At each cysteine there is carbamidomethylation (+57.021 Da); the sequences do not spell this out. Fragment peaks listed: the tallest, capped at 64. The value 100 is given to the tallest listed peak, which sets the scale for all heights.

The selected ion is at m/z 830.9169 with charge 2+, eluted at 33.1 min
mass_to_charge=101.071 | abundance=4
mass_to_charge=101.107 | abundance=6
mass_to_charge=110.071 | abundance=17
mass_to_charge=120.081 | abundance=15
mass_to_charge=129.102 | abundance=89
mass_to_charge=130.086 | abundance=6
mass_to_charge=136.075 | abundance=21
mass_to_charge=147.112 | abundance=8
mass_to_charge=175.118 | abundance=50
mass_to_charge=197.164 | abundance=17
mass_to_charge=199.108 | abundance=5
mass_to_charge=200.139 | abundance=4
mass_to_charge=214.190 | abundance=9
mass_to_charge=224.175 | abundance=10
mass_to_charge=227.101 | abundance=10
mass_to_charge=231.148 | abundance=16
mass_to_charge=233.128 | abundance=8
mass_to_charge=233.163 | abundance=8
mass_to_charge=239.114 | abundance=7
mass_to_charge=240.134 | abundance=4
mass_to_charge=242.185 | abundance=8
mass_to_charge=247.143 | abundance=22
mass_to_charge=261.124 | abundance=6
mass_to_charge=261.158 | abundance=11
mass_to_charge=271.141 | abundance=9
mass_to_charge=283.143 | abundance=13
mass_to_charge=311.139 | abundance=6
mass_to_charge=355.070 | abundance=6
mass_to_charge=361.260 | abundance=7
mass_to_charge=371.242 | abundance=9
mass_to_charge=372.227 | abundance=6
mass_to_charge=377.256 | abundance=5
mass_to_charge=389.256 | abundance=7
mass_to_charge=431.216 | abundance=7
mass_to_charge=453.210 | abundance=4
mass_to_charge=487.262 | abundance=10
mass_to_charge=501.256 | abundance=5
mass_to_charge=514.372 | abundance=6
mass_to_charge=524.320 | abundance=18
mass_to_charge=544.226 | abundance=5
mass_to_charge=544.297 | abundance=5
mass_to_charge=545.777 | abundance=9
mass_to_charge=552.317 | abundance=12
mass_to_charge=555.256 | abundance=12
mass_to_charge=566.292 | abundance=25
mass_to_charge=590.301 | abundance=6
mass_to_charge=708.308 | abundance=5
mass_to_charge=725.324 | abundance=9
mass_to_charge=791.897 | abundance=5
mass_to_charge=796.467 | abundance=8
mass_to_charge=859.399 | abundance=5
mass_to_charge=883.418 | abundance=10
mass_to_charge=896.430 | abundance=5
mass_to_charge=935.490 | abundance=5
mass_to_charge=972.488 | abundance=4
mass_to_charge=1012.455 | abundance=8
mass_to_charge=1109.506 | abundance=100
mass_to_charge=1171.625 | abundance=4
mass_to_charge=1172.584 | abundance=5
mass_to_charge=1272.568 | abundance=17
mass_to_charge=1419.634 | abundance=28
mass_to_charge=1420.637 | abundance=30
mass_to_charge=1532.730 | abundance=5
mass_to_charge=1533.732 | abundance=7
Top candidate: KIFYPETTDIYDR
Estimated probability: 90%
PTMs: none; Molecular formula: C77H113N17O24; Monoisotopic mass: 1659.8144 Da; Matched intensity: 61%; Cleavages seen: 9 of 12; Source protein: Ras GTPase-activating-like protein IQGAP1 (IQGAP1, P46940); Location: 130-142; Measured neutral mass: 1659.819 Da; Order taken from the database: T7-D9, Y11-D12
Fragment assignments: a1 at 101.11; F immonium at 120.08; Y immonium at 136.08; y1 at 175.12; internal PE-CO at 199.11; a2 at 214.19; b2-H2O at 224.18; internal PE at 227.10; internal YP-CO at 233.13; internal IF-CO at 233.16; b2 at 242.19; internal YP at 261.12; internal IF at 261.16; internal FY-CO at 283.14; internal FY at 311.14; a3 at 361.26; b3-H2O at 371.24; b3-NH3 at 372.23; b3 at 389.26; y3 at 453.21; a4 at 524.32; internal PETTD at 544.23; b4 at 552.32; y9^2 at 555.26; y4 at 566.29; y7 at 883.42; y8 at 1012.46; y9 at 1109.51; y10 at 1272.57; y11 at 1419.63; y11 iso1 at 1420.64; y12 at 1532.73; y12 iso1 at 1533.73

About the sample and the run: Organism: Homo sapiens. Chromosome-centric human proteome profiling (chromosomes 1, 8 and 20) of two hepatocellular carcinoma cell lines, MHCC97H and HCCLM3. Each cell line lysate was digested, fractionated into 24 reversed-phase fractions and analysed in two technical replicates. Recorded for this sample: run type: fraction series; strain: MHCC97H; material: cells; health: hepatocellular carcinoma; method: Q Exactive, data-dependent LC-MS/MS. Ion dissociation was performed by HCD.